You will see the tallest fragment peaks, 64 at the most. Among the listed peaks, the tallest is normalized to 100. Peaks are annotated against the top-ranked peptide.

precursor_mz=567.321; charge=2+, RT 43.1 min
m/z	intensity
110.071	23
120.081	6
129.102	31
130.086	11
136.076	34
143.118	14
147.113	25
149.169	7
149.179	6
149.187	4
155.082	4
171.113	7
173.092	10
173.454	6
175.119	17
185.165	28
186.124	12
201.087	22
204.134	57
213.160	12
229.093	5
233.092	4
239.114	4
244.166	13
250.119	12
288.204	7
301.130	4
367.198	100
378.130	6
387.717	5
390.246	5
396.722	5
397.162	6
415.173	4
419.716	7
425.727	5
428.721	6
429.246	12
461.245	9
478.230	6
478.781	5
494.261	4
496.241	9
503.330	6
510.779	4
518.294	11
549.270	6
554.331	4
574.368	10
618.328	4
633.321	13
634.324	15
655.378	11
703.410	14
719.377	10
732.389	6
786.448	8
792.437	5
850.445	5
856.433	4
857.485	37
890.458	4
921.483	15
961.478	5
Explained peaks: 175.12 (y_1), 185.17 (a_2), 213.16 (b_2), 390.25 (y_3), 425.73 (y_7++), 429.25 (y_8-CH4SO++), 461.25 (y_8++), 478.78 (y_9-CH4SO++), 503.33 (y_4), 510.78 (y_9++), 574.37 (y_5), 703.41 (y_6), 786.45 (y_7-CH4SO), 850.45 (y_7), 857.49 (y_8-CH4SO), 921.48 (y_8)
Candidate: IVAM[Oxidation]EALSKR, 85% / LVAM[Oxidation]EALSKR, 15%
Mass alone cannot separate the I and L versions.
Formula: C48H88N14O15S | Intensity explained: 25% | Backbone bonds with an ion: 8 of 9 | Protein match: Small ribosomal subunit protein bS16 (rpsP, Q8RDV8) | Taxon: Fusobacterium nucleatum | Order taken from the database: S8-K9

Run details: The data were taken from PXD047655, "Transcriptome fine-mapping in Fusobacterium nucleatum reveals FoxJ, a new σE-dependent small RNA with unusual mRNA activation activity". Sample: Fusobacterium nucleatum subsp. nucleatum ATCC 23726. Proteins were subjected to digestion with trypsin. Fragment spectra were generated by HCD and measured on Orbitrap Fusion.